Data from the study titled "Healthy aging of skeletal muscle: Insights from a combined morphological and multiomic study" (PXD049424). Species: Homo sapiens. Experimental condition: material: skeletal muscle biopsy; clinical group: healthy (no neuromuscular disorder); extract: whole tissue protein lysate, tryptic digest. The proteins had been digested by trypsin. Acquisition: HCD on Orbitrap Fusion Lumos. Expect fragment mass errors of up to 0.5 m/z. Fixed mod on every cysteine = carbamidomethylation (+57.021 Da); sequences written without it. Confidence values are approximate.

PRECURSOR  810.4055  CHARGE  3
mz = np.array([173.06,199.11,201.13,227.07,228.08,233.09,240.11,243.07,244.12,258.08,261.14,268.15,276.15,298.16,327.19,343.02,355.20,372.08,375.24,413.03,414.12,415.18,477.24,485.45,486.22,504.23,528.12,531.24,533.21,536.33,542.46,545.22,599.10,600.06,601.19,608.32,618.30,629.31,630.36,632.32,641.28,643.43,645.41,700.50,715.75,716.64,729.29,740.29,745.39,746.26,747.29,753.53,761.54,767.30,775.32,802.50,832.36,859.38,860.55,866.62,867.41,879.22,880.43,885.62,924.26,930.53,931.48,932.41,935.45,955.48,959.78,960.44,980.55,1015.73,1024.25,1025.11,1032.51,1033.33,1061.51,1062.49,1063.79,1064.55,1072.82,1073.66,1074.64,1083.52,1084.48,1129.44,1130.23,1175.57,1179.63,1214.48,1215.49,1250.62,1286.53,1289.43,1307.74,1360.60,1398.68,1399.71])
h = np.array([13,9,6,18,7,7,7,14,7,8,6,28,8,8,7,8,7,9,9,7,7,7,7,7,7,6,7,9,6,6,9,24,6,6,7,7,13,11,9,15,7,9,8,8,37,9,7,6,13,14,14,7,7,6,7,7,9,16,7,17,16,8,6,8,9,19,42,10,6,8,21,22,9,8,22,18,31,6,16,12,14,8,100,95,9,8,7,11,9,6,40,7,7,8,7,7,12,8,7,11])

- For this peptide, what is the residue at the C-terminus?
  Lysine (K)

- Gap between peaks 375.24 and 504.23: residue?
  Between the peaks lies a gap of 128.99, matching glutamate (E), for which the residue mass is 129.04.

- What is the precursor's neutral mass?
  Subtract 1.00728 from the m/z and multiply the result by 3: 2428.195 Da.

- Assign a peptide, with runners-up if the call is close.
  * ATLPEADGERQSIMAIQNEVEK (almost certain, 99%)

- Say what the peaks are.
  y2 = 276.15; y3 = 375.24; y4 = 504.23; y5 = 618.30; y6 = 746.26; y7 = 859.38; y8 = 930.53; y9 = 1061.51; y9^2 = 531.24; y15^2 = 866.62; y16^2 = 924.26; y17^2 = 959.78; y18^2 = 1024.25; y19^2 = 1072.82; y19^3 = 715.75; y20^2 = 1129.44; y21^2 = 1179.63; b2 = 173.06; y4-H2O = 486.22; y6-NH3 = 729.29; b3-H2O = 268.15; a4 = 355.20; y2-H2O or a3 = 258.08; y7 M+1 = 860.55; y9 M+1 = 1062.49

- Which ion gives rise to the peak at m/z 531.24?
  The ion y9^2 accounts for m/z 531.24: the last 9 residues (MAIQNEVEK), charge 2+.

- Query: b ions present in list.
  b2.

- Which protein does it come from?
  Alpha-actinin-2 (ACTN2, P35609), residues 563 to 584.